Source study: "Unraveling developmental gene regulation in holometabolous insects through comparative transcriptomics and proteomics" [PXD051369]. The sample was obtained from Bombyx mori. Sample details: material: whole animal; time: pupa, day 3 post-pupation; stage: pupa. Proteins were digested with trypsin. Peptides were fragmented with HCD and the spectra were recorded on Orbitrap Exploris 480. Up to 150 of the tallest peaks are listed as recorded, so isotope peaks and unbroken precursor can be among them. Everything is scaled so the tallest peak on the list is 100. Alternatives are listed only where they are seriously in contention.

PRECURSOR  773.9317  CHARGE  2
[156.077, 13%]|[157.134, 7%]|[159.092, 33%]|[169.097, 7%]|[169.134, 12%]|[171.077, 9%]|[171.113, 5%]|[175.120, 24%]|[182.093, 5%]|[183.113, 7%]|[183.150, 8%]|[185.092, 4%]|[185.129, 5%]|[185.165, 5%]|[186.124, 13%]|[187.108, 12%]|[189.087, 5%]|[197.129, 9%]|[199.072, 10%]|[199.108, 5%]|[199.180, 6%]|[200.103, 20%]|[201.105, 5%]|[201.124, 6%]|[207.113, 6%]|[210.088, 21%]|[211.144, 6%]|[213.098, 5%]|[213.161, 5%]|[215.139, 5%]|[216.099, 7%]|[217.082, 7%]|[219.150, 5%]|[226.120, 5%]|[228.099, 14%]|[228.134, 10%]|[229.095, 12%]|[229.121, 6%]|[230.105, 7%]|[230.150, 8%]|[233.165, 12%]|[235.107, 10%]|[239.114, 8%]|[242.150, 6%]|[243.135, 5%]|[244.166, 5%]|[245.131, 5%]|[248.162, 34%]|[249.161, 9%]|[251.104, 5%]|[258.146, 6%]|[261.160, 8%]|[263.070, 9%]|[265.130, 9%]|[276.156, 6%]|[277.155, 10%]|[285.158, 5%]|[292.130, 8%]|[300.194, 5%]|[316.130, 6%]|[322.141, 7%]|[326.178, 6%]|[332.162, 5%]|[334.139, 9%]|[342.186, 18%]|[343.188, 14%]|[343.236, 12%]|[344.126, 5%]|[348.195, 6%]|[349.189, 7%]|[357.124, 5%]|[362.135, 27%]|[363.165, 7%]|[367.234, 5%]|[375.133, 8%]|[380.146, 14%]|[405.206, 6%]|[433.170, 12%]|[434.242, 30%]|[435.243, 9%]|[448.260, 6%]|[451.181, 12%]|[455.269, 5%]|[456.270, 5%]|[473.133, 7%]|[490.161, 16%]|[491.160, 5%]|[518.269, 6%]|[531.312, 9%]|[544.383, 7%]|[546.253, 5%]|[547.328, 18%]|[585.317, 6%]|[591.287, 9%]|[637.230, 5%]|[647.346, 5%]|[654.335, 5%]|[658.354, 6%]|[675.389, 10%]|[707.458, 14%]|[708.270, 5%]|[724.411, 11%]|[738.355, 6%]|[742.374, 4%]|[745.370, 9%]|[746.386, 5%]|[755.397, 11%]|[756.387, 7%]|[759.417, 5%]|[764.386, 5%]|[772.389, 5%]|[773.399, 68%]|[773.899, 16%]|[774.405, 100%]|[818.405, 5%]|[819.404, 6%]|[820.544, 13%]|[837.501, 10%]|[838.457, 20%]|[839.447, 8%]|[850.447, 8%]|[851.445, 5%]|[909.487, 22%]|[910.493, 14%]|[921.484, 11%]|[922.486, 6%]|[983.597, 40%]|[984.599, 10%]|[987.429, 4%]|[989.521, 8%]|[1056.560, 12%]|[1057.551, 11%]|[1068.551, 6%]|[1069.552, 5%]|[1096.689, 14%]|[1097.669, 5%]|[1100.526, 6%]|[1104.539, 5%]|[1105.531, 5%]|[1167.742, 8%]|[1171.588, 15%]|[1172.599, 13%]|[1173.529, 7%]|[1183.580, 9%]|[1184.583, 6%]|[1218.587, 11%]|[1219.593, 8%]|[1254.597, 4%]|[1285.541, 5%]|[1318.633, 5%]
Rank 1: ESYAIYIYKVLK[Carbamidomethyl]
Match confidence: likely
Alternatives: ESYAIYIYK[Carbamidomethyl]VLK - unlikely
The doubt is over which residue is modified.
Measured neutral mass: 1545.849 Da
Interpreted peaks under the best match:
983.597: y(7)
362.135: b(3)-H2O
1096.689: y(8)
380.146: b(3)
707.458: y(5)
820.544: y(6)
186.124: y(1)-H2O
187.108: y(1)-NH3
451.181: b(4)
433.170: b(4)-H2O
984.599: y(7)+i
199.072: b(2)-H2O
544.383: y(4)
217.082: b(2)
300.194: y(2)-NH3
546.253: b(5)-H2O
189.087: a(2)